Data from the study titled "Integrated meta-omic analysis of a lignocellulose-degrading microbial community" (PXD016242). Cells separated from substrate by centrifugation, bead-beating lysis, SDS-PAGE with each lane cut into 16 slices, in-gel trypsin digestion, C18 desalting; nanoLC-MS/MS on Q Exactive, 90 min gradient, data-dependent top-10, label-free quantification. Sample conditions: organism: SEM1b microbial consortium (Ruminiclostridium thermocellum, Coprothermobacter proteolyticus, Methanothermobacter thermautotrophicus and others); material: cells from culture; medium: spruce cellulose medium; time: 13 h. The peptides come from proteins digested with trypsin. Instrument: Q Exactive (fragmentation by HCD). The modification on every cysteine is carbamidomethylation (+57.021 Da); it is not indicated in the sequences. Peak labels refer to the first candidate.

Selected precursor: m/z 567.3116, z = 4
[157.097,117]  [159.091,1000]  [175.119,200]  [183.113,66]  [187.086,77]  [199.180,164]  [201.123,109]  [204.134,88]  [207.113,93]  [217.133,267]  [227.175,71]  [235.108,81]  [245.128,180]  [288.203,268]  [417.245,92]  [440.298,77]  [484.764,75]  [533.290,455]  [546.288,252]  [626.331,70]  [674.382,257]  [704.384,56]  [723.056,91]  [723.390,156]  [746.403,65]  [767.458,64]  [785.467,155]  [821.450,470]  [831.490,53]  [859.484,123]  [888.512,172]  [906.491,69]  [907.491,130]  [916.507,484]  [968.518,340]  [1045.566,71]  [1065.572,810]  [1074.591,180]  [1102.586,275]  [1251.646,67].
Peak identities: 175.119 -> y1 | 288.203 -> y2 | 417.245 -> y3 | 546.288 -> y4 | 674.382 -> y5 | 821.450 -> y6 | 968.518 -> y7 | 484.764 -> y7(2+) | 1065.572 -> y8 | 533.290 -> y8(2+) | 1251.646 -> y9 | 626.331 -> y9(2+) | 723.056 -> y17(3+) | 157.097 -> b2 | 723.390 -> b12(2+) | 199.180 -> LI-28 internal | 217.133 -> PF-28 internal | 227.175 -> LI internal | 245.128 -> PF internal | 440.298 -> GLIR internal | 159.091 -> imm. W
Top hit: VGLIRPFTMWPFFKEELR
Estimated confidence: very strong
Modified residues: none
Theoretical neutral mass: 2265.2133 Da
Bond coverage: 11 of 17
Protein: OorA subunit of 2-oxoglutarate:acceptor oxidoreductase (COPRO5265_1079, B5Y9E3)
Protein's organism: Coprothermobacter proteolyticus